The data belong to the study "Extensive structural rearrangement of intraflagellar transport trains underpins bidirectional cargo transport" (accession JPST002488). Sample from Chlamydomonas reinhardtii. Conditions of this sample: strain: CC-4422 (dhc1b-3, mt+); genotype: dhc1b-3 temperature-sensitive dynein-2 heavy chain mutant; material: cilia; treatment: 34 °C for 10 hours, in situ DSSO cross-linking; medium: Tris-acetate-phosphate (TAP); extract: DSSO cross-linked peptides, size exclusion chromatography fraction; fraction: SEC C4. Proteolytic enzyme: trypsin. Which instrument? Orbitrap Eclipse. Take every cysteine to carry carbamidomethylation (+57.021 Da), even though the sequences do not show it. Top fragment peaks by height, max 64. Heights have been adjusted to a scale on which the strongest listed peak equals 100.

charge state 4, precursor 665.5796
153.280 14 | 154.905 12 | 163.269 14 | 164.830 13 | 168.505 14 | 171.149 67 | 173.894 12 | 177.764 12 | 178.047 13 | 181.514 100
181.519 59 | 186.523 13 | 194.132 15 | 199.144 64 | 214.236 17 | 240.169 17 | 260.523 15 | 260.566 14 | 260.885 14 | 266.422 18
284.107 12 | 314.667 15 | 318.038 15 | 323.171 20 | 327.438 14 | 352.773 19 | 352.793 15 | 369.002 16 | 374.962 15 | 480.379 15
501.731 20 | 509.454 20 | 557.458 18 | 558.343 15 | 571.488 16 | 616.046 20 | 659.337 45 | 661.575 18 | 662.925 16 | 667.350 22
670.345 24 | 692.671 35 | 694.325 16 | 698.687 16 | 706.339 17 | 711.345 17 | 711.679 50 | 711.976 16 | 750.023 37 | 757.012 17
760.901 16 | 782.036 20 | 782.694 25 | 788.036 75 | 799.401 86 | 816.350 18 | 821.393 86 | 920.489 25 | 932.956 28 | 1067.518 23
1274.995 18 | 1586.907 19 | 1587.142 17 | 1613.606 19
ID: VVVNDGPNGCQSVYHLHLHIMGGR [90%]
Modified residues: only the fixed ones; Chemical formula: C114H179N37O33S2; Theoretical neutral mass: 2658.2907 Da; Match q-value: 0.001; Source protein: Uncharacterized protein (CHLRE_06g273000v5, A8HVN9); Position in protein: 102-125; Neutral mass: 2658.289 Da; Order taken from the database: P7-N8, G9-V13, Y14-L16, H17-L18, H19-R24
Fragment matches: 171.149 [a2], 199.144 [b2], 616.046 [y22++++], 667.350 [y11++], 670.345 [y6], 692.671 [y18+++], 711.679 [y19+++], 750.023 [y20+++], 788.036 [y21+++], 920.489 [y8], 932.956 [y16++]